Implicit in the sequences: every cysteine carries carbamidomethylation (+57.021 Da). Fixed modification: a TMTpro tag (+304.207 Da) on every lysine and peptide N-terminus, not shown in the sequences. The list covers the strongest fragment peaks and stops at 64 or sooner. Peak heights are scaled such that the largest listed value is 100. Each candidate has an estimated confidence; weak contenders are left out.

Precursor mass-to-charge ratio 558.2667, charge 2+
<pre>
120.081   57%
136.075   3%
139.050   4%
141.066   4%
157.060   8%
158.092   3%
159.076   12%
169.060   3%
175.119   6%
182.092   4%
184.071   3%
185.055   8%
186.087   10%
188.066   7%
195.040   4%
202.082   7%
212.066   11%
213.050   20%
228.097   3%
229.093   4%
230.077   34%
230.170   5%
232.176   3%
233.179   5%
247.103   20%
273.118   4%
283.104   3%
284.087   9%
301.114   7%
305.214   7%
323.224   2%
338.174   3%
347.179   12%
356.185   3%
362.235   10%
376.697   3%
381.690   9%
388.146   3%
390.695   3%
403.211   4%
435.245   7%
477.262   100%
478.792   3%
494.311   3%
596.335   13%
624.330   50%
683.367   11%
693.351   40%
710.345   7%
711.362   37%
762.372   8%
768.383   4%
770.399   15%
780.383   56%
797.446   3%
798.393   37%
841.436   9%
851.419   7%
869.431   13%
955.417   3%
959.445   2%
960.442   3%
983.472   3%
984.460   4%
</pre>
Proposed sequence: GDFSSANN
How sure: 99%
PTMs: only the fixed ones
Monoisotopic mass: 1114.5216 Da
Share of listed intensity explained: 74%
Backbone bonds with an ion: 7 of 7
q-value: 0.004
Source protein: Fibrinogen alpha chain (FGA, P02671)
Organism: Homo sapiens
Specificity: one end was not made by the enzyme
Labelled peaks:
<pre>
120.081   57% immonium F
136.075   3% unassigned
139.050   4% unassigned
141.066   4% internal SA-H2O
157.060   8% unassigned
158.092   3% internal AN-CO
159.076   12% internal SA
169.060   3% unassigned
175.119   6% unassigned
182.092   4% unassigned
184.071   3% unassigned
185.055   8% unassigned
186.087   10% internal AN
188.066   7% unassigned
195.040   4% unassigned
202.082   7% unassigned
212.066   11% unassigned
213.050   20% unassigned
228.097   3% unassigned
229.093   4% y2-H2O
230.077   34% y2-NH3
230.170   5% unassigned
232.176   3% unassigned
233.179   5% unassigned
247.103   20% y2
273.118   4% internal SAN
283.104   3% unassigned
284.087   9% unassigned
301.114   7% y3-NH3
305.214   7% cleaved tag
323.224   2% unassigned
338.174   3% unassigned
347.179   12% unassigned
356.185   3% unassigned
362.235   10% b1
376.697   3% unassigned
381.690   9% unassigned
388.146   3% y4-NH3
390.695   3% unassigned
403.211   4% unassigned
435.245   7% unassigned
477.262   100% b2
478.792   3% unassigned
494.311   3% unassigned
596.335   13% a3
624.330   50% b3
683.367   11% a4
693.351   40% b4-H2O
710.345   7% unassigned
711.362   37% b4
762.372   8% unassigned
768.383   4% unassigned
770.399   15% a5
780.383   56% b5-H2O
797.446   3% unassigned
798.393   37% b5
841.436   9% a6
851.419   7% b6-H2O
869.431   13% b6
955.417   3% unassigned
959.445   2% unassigned
960.442   3% unassigned
983.472   3% b7
984.460   4% unassigned
</pre>

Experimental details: Sample: Homo sapiens. The proteins had been digested by trypsin. Note that the data were acquired on Orbitrap Exploris 480 with HCD fragmentation.